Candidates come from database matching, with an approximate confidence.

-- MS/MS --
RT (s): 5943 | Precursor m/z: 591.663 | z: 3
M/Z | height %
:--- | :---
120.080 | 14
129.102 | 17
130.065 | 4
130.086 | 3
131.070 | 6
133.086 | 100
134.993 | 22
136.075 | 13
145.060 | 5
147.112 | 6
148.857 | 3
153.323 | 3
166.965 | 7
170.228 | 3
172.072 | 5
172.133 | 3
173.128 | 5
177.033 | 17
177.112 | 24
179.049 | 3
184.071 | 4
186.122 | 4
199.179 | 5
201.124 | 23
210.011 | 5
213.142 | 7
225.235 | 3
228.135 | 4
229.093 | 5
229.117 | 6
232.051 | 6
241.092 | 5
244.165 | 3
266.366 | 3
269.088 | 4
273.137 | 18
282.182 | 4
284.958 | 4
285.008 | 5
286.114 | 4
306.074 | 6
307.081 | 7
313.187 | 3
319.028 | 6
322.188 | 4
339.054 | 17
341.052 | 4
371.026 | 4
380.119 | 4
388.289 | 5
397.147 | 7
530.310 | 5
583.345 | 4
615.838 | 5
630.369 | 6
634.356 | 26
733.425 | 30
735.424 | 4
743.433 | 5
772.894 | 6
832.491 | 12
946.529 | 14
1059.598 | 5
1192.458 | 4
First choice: GGGNQVSLLNVVMDLKK as its M+1 isotope
Confidence in the match: 90%
Alternative assignments: nothing close
Monoisotopic mass: 1770.9662 Da
Share of listed intensity explained: 27%
Cleavages seen: 10 of 16
Source protein: Chromodomain-helicase-DNA-binding protein 4 (CHD4, Q14839)
Protein's organism: Homo sapiens
Measured neutral mass: 1771.967 Da (M+1 peak)
Order not fixed by the main ion series: Q5-V6, S7-L8, M13-D14, L15-K16
Fragment assignments:
| m/z | ion |
|---|---|
| 147.112 | y(1) |
| 388.289 | y(3) |
| 634.356 | y(5) |
| 733.425 | y(6) |
| 832.491 | y(7) |
| 946.529 | y(8) |
| 530.310 | y(9)^2+ |
| 630.369 | y(11)^2+ |
| 172.072 | b(3) |
| 286.114 | b(4) |
| 129.102 | y(1)-H2O |
| 130.086 | y(1)-NH3 |
| 735.424 | y(13)-NH3^2+ |
| 269.088 | b(4)-NH3 |
| 397.147 | b(5)-NH3 |
| 229.093 | int GGN |
| 313.187 | int NVV |

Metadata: The sample was prepared from Homo sapiens. Affinity purification of tagged Nematostella GW182 constructs (full length, CED domain, CED tryptophan-to-alanine mutant, CED deletion, DNAJ fragment) or GST from HEK293 cell lysates, followed by LC-MS/MS on a Q Exactive. Sample conditions: strain: HEK293; material: cells; method: affinity purification LC-MS/MS, Q Exactive; treatment: GST control bait. The protein sample was treated with trypsin for digestion. For these spectra the fragmentation method was HCD.